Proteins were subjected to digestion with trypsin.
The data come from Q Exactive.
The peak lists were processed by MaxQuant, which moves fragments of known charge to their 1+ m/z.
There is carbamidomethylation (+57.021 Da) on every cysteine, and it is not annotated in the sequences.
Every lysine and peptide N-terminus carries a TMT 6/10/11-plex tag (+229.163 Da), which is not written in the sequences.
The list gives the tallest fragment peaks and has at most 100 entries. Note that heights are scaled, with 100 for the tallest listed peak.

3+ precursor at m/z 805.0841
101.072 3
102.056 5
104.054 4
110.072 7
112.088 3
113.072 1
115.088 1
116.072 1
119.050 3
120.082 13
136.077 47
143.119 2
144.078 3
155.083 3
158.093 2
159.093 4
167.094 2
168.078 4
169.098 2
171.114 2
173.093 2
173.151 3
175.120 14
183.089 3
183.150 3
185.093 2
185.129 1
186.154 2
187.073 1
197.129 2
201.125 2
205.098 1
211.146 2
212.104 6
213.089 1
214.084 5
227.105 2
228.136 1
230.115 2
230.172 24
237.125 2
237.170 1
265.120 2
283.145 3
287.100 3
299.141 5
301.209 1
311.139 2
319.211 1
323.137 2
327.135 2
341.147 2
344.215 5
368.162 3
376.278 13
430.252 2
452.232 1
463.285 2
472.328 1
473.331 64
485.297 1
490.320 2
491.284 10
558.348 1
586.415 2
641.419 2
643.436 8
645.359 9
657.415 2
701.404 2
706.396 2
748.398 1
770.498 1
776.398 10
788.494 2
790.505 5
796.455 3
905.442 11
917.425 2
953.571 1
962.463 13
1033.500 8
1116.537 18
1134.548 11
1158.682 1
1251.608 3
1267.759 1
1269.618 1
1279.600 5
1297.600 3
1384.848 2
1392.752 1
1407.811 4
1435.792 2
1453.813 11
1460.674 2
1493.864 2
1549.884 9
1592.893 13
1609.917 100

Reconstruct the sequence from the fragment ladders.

Precursor m/z 805.0841, charge 3+, neutral mass 2412.230 Da.

In the y series, reading runs from the C-terminus and begins at water plus a proton (19.018):
y1 376.278: +357.260 = K(+229.16)
y2 473.331: +97.053 = P
y3 586.415: +113.084 = L/I
y4 643.436: +57.021 = G
y5 790.505: +147.069 = F
y6 953.571: +163.066 = Y
Delta mass, final y ion to intact peptide (MH+): 1459.67 = an open gap

The b series is read from the N-terminus and starts from a proton (1.007):
b1 344.215: +343.208 = N with the terminal +229.16
b2 491.284: +147.069 = F
b4 645.359: +154.075 = a gap consistent with G + P
b5 776.398: +131.039 = M
b6 905.442: +129.044 = E
b7 962.463: +57.021 = G
b8 1033.500: +71.037 = A
b9 1134.548: +101.048 = T
b10 1297.600: +163.052 = Y
b11 1460.674: +163.074 = Y

Putting the steps together: NF[154.075]MEGATYYYFGLPK. This is not a full sequence. Leu and Ile weigh the same, so both are written L.

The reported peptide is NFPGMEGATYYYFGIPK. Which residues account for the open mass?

154.075 Da is PG, whose residues add up to 154.074.
Peptide mass: 2412.223 Da (calculated).

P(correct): 99%
Annotation:
immonium E	102.056
immonium M	104.054
immonium F	120.082
immonium Y	136.077
int(GI-CO)	143.119
int(PG)	155.083
int(GI)	171.114
int(AT)	173.093
int(IP-CO)	183.150
int(EG)	187.073
int(FG)	205.098
int(IP)	211.146
int(GAT-H2O)	212.104
int(GAT)	230.115
tag ion	230.172
int(TY-CO)	237.125
y2++	237.170
int(TY)	265.120
int(YF-CO)	283.145
int(YY-CO)	299.141
int(YF)	311.139
int(YY)	327.135
b1	344.215
int(YFG)	368.162
y1	376.278
a2	463.285
y2	473.331
b2	491.284
y3	586.415
y4	643.436
b4	645.359
b5	776.398
y5	790.505
b6	905.442
y6	953.571
b7	962.463
b8	1033.500
b9-H2O	1116.537
b9	1134.548
a10	1269.618
b10-H2O	1279.600
b10	1297.600
b11	1460.674